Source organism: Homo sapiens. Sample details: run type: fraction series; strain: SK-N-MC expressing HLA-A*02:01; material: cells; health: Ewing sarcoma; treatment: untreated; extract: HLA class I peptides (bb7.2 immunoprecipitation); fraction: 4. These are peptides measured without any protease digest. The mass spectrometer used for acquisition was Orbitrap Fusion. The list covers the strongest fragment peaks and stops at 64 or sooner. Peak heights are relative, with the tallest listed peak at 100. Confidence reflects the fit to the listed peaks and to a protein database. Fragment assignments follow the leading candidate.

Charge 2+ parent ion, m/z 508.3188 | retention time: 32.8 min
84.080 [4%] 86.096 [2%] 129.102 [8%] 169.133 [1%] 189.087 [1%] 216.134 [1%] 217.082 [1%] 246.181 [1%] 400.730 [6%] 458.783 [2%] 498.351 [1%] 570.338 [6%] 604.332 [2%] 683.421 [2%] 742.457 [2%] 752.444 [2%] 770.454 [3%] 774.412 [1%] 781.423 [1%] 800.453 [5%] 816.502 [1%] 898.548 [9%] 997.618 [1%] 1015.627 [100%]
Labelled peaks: imm(K-NH3) (84.080), imm(L/I) (86.096), y2 (246.181), b5 (570.338), b6 (683.421), a7 (742.457), b7-H2O (752.444), b7 (770.454), b8 (898.548), precursor (1015.627)
Plausible peptides:
1. RGIKDLSKV | 50%
2. VERGKLSKV | 25%
3. RVISNLSKV | 15%